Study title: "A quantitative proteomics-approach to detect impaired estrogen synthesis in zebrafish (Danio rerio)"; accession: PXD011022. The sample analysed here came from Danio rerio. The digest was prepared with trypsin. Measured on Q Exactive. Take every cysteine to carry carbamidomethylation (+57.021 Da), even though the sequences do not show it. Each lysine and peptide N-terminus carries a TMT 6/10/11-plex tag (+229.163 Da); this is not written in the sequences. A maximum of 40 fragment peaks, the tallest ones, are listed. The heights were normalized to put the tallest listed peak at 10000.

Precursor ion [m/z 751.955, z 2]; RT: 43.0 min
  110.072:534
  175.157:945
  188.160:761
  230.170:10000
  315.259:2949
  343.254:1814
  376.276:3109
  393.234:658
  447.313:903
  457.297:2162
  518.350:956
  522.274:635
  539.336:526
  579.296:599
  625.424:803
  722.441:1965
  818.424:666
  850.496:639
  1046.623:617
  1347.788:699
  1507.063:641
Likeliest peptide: INPVQGFAAK
Confidence: secure
Other contenders: -
Elemental formula: C64[13C]8H117N15[15N]2O17
Theoretical neutral mass: 1501.9022 Da
Share of listed intensity explained: 77%
Bond coverage: 7 of 9
Precursor neutral mass: 1501.895 Da
Matched peaks:
  376.276 y1
  447.313 y2
  518.350 y3
  722.441 y5
  850.496 y6
  1046.623 y8
  343.254 b1
  457.297 b2
  315.259 a1
  230.170 cleaved tag